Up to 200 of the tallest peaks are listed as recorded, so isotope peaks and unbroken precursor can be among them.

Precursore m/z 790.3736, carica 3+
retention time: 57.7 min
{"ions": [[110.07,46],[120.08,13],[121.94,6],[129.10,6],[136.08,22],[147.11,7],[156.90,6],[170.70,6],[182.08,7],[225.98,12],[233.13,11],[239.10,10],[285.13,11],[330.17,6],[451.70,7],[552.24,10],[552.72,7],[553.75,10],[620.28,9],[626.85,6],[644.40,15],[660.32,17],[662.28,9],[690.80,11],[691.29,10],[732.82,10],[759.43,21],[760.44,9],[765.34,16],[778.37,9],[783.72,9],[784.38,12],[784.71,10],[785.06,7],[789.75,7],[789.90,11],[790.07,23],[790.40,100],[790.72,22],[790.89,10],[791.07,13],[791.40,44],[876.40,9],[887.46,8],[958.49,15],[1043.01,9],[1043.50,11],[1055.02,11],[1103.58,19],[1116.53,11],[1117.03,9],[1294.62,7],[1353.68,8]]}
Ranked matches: {"HFADFFHNSYGGMVN(deam)SALVVR": 0.98}
Modifications: deamidation on N15 | Precursor mass error: -2.9 ppm | Backbone bonds with an ion: 11 of 20 | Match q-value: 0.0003 | Precursor neutral mass: 2368.099 Da | Stretches of unproven order: A3-F6, M13-V14, S16-R21
Fragment ions: H immonium (110.07), Y immonium (136.08), y7 (759.43), y11 (1103.58), b6 (765.34), y6 (644.40), F immonium (120.08), parent-H2O^3+ (784.38), b12^2+ (690.80), b2 (285.13), y20^2+ (1116.53), y19^2+ iso1 (1043.50), parent-H2O^3+ iso1 (784.71), b9^2+ (552.24), y19^2+ (1043.01), y7 iso1 (760.44), b11^2+ (662.28), y20^2+ iso1 (1117.03), y13 (1353.68), b7^2+ (451.70)

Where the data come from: The sample was taken from Scophthalmus maximus. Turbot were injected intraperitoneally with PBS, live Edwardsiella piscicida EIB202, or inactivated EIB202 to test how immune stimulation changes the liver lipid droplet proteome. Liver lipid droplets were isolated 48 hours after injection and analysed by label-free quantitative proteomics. Experimental condition: material: liver lipid droplets; time: 48 hours post-injection; treatment: PBS injection (control). Digestion of the proteins employed trypsin. Fragmentation by HCD; spectra measured on Q Exactive HF.